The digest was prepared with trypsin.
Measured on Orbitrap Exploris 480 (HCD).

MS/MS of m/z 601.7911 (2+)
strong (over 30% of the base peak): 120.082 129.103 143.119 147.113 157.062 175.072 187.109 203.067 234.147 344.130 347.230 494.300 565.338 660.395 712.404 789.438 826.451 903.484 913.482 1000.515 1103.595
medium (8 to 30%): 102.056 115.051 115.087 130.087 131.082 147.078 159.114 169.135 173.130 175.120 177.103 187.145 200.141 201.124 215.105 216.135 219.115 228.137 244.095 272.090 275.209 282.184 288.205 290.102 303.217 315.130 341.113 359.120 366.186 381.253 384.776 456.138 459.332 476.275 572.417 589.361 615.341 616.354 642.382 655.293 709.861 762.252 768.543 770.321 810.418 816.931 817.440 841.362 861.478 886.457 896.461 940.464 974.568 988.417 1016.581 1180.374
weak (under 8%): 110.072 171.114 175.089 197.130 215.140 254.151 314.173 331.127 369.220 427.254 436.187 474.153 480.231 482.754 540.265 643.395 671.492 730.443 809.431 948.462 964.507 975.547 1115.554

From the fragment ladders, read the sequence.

With m/z 601.7911 and charge 2+, the precursor has a neutral mass of 1201.568 Da.

The y series is read from the C-terminus and starts from water plus a proton (19.018):
y1 147.113: +128.095 = K
y2 234.147: +87.034 = S
y3 347.230: +113.083 = L/I
y4 494.300: +147.070 = F
y5 565.338: +71.038 = A
y6 712.404: +147.066 = F
y7 826.451: +114.047 = N
y8 913.482: +87.031 = S
y9 1000.515: +87.033 = S
Gap from the last y ion to MH+: 202.06 = a gap, perhaps A + M, or C + V, or D + S

Beginning at a proton (1.007), read the b ions from the N-terminus:
b2 203.067: +202.060 = a gap, perhaps A + M, or C + V, or D + S
b3 290.102: +87.035 = S

Together the steps give <gap 202.060>SSNFAFLSK, with each open stretch written as its mass. Mass does not tell L from I, so L stands for either.

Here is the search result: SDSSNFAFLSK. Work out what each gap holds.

SD weighs 202.059, for the gap of 202.060.
The whole peptide comes to 1201.562 Da, against 1201.568 measured.

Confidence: firm, 99%
Marked peaks: b2 = 203.067, y2 = 234.147, a2 = 175.072, y5 = 565.338, y9 = 1000.515, y1-H2O = 129.103, y8 = 913.482, y6 = 712.404, y3 = 347.230, y7 = 826.451, Imm-F = 120.082, y4 = 494.300, y1 = 147.113, b3 = 290.102, b3-H2O = 272.090, y1-NH3 = 130.087, internal FAF = 366.186, y2-H2O = 216.135, b4-H2O = 359.120, y8-NH3 = 896.461, internal SSNF = 436.187, internal NFAF = 480.231, b5-NH3 = 474.153, y7-NH3 = 809.431
Apparently also in the isolation window: VSLNEAIELSK (2+), giving b2 = 187.109, y4 = 476.275, y5 = 589.361, y6 = 660.395, y7 = 789.438, y8 = 903.484, y10 = 1103.595